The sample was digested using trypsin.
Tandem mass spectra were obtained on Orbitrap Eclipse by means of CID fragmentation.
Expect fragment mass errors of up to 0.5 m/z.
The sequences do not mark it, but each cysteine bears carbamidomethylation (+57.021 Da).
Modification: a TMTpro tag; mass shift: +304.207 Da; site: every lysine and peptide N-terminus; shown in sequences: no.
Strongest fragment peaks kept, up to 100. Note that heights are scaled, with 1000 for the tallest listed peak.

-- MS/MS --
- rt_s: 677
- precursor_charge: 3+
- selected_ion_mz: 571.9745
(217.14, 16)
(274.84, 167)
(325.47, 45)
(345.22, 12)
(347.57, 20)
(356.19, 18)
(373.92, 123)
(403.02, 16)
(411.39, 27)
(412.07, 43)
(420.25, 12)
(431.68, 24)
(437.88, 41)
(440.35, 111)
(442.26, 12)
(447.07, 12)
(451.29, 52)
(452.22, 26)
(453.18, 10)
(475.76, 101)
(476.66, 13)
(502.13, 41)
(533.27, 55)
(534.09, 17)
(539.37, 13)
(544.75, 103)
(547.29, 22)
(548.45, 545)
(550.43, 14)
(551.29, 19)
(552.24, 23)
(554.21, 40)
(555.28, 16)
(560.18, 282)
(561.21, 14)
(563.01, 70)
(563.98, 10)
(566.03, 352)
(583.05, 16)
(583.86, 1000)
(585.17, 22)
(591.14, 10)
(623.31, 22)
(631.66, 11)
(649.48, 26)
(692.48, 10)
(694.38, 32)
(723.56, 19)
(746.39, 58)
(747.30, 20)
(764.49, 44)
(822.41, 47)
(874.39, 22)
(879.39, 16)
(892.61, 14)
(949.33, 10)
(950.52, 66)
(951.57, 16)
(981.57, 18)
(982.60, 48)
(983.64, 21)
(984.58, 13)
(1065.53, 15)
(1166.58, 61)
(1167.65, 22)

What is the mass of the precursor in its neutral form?
1712.902 Da, obtained as 3 × (m/z − 1.00728).

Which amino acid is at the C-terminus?
Lysine (K)

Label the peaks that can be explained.
274.84 [y2^2], 325.47 [y3^2], 373.92 [y4-H2O^2], 437.88 [y6-H2O^2], 440.35 [b5^2], 451.29 [y1], 475.76 [b6^2], 533.27 [b7^2], 548.45 [y2], 566.03 [p-H2O^3], 583.86 [b8^2], 649.48 [y3], 694.38 [b3], 746.39 [y4-H2O], 747.30 [y4-H2O iso1], 764.49 [y4], 822.41 [b4], 950.52 [b6], 951.57 [b6 iso1], 1065.53 [b7], 1166.58 [b8], 1167.65 [b8 iso1]

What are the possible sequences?
M[+15.9949]NQQGADTPK (0.99)